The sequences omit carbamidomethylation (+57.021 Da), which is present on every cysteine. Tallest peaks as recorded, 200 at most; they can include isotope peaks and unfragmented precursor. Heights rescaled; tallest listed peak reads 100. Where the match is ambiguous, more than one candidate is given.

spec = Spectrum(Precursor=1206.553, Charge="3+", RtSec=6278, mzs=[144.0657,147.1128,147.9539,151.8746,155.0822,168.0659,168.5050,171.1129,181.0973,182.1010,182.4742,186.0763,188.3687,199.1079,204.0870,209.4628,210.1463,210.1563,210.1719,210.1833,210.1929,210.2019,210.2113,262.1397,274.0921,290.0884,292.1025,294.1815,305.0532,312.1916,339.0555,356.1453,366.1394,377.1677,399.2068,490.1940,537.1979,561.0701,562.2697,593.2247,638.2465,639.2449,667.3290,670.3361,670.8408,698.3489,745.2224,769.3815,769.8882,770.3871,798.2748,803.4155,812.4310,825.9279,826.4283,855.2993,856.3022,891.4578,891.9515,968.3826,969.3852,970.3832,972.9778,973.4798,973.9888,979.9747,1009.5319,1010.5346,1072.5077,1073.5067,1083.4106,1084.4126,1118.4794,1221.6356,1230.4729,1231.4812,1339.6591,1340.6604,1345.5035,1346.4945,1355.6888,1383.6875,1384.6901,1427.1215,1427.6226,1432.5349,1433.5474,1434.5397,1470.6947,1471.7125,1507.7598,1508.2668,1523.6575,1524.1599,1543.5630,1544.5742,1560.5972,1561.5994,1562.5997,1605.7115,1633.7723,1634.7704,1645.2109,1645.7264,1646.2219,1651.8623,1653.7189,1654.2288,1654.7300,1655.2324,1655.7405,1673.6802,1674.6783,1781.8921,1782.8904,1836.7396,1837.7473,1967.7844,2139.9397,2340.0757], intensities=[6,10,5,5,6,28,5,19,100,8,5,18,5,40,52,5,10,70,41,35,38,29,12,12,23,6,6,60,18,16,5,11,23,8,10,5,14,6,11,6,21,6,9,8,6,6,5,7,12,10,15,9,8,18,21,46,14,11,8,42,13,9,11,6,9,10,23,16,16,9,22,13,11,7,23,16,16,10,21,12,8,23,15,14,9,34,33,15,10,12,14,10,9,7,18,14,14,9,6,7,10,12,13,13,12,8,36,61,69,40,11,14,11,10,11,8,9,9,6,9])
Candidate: PTLPEEVSRPNYPGIMYLQSDFDLGCTCDDK
Confidence: 0.99
Modifications: only the fixed ones
Elemental formula: C156H237N39O54S3
Share of listed intensity explained: 62%
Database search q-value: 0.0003
Source protein: Autotaxin (Enpp2, Q9R1E6)
Neutral mass: 3616.637 Da
Interpreted peaks: y_1 = 147.1128 | y_2 = 262.1397 | y_3 = 377.1677 | y_4 = 537.1979 | y_5 = 638.2465 | y_6 = 798.2748 | y_7 = 855.2993 | y_8 = 968.3826 | y_9 = 1083.4106 | y_10 = 1230.4729 | y_11 = 1345.5035 | y_12 = 1432.5349 | y_13 = 1560.5972 | y_14 = 1673.6802 | y_15 = 1836.7396 | y_16 = 1967.7844 | y_28(2+) = 1653.7189 | b_2 = 199.1079 | b_3 = 312.1916 | b_6 = 667.3290 | b_9 = 1009.5319 | b_12 = 1383.6875 | b_14(2+) = 769.3815 | b_15(2+) = 825.9279 | b_16 = 1781.8921 | b_17(2+) = 972.9778 | y_13-17 = 1543.5630 | y_28-17(2+) = 1645.2109 | b_2-18 = 181.0973 | b_3-18 = 294.1815 | a_2 = 171.1129 | a_12 = 1355.6888 | internal PG = 155.0822 | internal PEE = 356.1453 | internal PGIM = 399.2068 | internal PGIMY = 562.2697 | internal PEEVSR = 698.3489 | b_2-18 iso1 = 182.1010 | y_5 iso1 = 639.2449 | b_14(2+) iso1 = 769.8882 | b_14(2+) iso2 = 770.3871 | b_15(2+) iso1 = 826.4283 | y_7 iso1 = 856.3022 | y_8 iso1 = 969.3852 | y_8 iso2 = 970.3832 | b_17(2+) iso1 = 973.4798 | b_17(2+) iso2 = 973.9888 | b_9 iso1 = 1010.5346 | y_9 iso1 = 1084.4126 | y_10 iso1 = 1231.4812 | b_12 iso1 = 1384.6901 | y_12 iso1 = 1433.5474 | y_12 iso2 = 1434.5397 | y_13-17 iso1 = 1544.5742 | y_13 iso1 = 1561.5994 | y_13 iso2 = 1562.5997 | y_28-17(2+) iso1 = 1645.7264 | y_28-17(2+) iso2 = 1646.2219 | y_28(2+) iso1 = 1654.2288 | y_28(2+) iso2 = 1654.7300 | y_28(2+) iso3 = 1655.2324 | y_14 iso1 = 1674.6783 | b_16 iso1 = 1782.8904 | y_15 iso1 = 1837.7473

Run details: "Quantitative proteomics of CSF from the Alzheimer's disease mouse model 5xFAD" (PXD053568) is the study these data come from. Species: Mus musculus. Sample details: material: cerebrospinal fluid. Proteins were proteolysed with trypsin. Instrument: Q Exactive HF (fragmentation by HCD).